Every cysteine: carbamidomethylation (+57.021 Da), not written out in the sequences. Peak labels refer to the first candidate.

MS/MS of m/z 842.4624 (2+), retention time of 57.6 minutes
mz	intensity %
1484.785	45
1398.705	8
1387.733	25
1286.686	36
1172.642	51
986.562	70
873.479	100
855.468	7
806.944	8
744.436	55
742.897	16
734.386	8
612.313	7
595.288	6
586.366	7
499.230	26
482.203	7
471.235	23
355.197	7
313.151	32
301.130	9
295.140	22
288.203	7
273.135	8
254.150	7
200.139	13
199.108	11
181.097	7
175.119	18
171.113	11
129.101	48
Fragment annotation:
- 175.119: y1+ +R
- 288.203: y2+ +L
- 586.366: y5+ +QAV
- 744.436: y7+ +GT
- 873.479: y8+ +E
- 986.562: y9+ +I
- 1172.642: y10+ +W
- 1286.686: y11+ +N
- 1387.733: y12+ +T
- 1484.785: y13+ +P
- 742.897: y13++
- 806.944: y14++ +K
- 200.139: b2+ +AK
- 855.468: y8-H2O+
- 734.386: y13-NH3++
- 171.113: internal AV
- 181.097: internal PT-H2O
- 199.108: internal PT
- 273.135: internal NW-CO
- 295.140: internal PTN-H2O
- 301.130: internal NW
- 313.151: internal PTN
- 499.230: internal PTNW
- 612.313: internal PTNWI
What it could be: {"AKPTNWIEGTQAVLR": "99%"}
Mods: none; Elemental formula: C75H122N22O22; Calculated mass: 1682.9104 Da; Error: -0.1 ppm; Protein: Nectin-1 (NECTIN1, Q15223); Residues: 144-158; Taxon: Homo sapiens; Neutral mass: 1682.910 Da

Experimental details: Organism(s): Homo sapiens. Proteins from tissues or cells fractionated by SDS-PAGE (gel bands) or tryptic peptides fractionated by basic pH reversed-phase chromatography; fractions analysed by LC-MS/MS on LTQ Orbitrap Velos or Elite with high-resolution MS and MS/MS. The sample: clinical group: histologically normal; time: adult; material: retina; extract: basic reversed-phase peptide fractionation; method: basic reversed-phase fractionation, LTQ Orbitrap Elite; fraction: 18. Tandem mass spectra were obtained by HCD.